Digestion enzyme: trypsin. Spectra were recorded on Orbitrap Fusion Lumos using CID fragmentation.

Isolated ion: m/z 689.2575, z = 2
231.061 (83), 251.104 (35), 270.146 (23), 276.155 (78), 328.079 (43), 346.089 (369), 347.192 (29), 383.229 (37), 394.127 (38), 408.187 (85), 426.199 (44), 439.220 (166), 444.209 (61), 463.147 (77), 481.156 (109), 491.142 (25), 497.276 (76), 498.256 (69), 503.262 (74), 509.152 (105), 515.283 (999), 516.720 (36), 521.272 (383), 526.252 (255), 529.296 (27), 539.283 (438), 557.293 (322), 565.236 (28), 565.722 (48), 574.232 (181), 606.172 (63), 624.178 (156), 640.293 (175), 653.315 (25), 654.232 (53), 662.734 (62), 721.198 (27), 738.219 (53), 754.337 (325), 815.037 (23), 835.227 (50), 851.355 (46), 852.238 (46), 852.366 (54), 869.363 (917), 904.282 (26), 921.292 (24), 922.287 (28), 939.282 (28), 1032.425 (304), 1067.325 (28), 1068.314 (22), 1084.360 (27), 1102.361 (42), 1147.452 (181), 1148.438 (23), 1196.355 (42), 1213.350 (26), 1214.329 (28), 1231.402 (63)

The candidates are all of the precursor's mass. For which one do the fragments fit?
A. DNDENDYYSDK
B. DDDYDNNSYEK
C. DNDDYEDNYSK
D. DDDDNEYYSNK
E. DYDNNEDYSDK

Answer: B
b and y ions with a match: 2 for A, 17 for B, 2 for C, 7 for D and 2 for E.

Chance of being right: 0.99
Fragment matches:
m/z 276.16: y2
m/z 439.22: y3
m/z 526.25: y4
m/z 640.29: y5
m/z 754.34: y6
m/z 869.36: y7
m/z 1032.43: y8
m/z 516.72: y8++
m/z 1147.45: y9
m/z 574.23: y9++
m/z 231.06: b2
m/z 346.09: b3
m/z 509.15: b4
m/z 624.18: b5
m/z 738.22: b6
m/z 1102.36: b9
m/z 1231.40: b10
m/z 851.36: y7-H2O
m/z 565.72: y9-NH3++
m/z 328.08: b3-H2O
m/z 491.14: b4-H2O
m/z 606.17: b5-H2O
m/z 721.20: b6-NH3
m/z 921.29: b8-H2O
m/z 1084.36: b9-H2O
m/z 481.16: a4
m/z 251.10: internal-SY
m/z 394.13: internal-DDY
m/z 922.29: b8-H2O isotope